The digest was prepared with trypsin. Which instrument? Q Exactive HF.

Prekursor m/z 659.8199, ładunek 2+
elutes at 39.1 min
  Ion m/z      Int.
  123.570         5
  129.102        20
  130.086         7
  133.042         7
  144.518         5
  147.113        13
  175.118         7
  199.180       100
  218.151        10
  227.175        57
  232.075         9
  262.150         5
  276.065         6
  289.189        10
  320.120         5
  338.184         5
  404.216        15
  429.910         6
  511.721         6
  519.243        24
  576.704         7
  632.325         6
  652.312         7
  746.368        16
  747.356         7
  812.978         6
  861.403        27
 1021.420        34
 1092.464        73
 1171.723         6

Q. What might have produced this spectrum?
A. ILAC[Carbamidomethyl]DNLDDAAK, 99%

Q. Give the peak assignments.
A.
129.10	y1-H2O
130.09	y1-NH3
133.04	imm. C(cam)
147.11	y1
199.18	a2
218.15	y2
227.18	b2
232.08	internal-AC[Carbamidomethyl]
276.07	internal-C[Carbamidomethyl]D
289.19	y3
404.22	y4
519.24	y5
632.33	y6
746.37	y7
861.40	y8
1021.42	y9
1092.46	y10

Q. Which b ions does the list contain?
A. b2.

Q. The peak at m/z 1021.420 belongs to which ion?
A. The signal at m/z 1021.420 corresponds to y9, namely the last 9 residues (CDNLDDAAK), charge 1+.